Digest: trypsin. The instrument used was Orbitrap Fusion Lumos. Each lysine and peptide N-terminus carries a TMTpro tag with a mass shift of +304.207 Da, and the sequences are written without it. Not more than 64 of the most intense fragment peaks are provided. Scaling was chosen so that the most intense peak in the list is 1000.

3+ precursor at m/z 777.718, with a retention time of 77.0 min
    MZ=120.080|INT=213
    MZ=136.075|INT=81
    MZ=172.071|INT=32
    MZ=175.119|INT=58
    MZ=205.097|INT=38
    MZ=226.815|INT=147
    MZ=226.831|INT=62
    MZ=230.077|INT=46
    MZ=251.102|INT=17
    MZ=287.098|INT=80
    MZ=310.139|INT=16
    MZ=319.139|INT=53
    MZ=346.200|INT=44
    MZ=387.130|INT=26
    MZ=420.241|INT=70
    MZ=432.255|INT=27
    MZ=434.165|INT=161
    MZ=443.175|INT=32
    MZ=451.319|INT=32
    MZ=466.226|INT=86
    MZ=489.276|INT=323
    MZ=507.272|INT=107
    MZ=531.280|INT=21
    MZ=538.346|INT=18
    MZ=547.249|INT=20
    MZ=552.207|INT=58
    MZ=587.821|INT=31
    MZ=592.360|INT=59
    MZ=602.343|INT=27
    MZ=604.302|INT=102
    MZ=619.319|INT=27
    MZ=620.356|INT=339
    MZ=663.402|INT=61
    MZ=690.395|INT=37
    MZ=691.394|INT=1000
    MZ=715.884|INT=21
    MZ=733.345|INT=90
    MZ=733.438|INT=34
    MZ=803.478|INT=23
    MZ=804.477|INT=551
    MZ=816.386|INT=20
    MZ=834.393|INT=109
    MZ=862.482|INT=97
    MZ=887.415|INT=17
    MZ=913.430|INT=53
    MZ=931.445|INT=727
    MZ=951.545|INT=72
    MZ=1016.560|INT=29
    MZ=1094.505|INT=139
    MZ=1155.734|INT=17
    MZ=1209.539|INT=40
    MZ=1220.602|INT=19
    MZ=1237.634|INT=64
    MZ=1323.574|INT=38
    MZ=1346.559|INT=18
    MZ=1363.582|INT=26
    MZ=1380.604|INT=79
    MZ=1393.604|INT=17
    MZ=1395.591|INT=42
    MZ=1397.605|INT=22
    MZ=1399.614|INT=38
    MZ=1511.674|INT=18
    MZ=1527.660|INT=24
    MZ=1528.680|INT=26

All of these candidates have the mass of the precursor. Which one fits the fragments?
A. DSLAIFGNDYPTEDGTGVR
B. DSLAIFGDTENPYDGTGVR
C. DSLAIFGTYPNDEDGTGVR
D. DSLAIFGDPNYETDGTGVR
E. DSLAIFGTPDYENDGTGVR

A (DSLAIFGNDYPTEDGTGVR).

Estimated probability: 0.99
Ions assigned:
120.08,imm. F
136.08,imm. Y
172.07,internal GN
175.12,y1
205.10,internal FG
230.08,internal ND
287.10,internal GND
319.14,internal FGN
420.24,b1
432.26,y4
434.17,internal FGND
443.18,internal PTED
466.23,y9²⁺
489.28,y5
507.27,b2
592.36,a3
602.34,b3-H2O
604.30,y6
620.36,b3
663.40,a4
691.39,b4
733.35,y7
804.48,b5
816.39,y8-H2O
834.39,y8
913.43,y9-H2O
931.45,y9
951.55,b6
1094.51,y10
1209.54,y11
1220.60,b9-NH3
1237.63,b9
1323.57,y12
1363.58,y13-NH3
1380.60,y13
1527.66,y14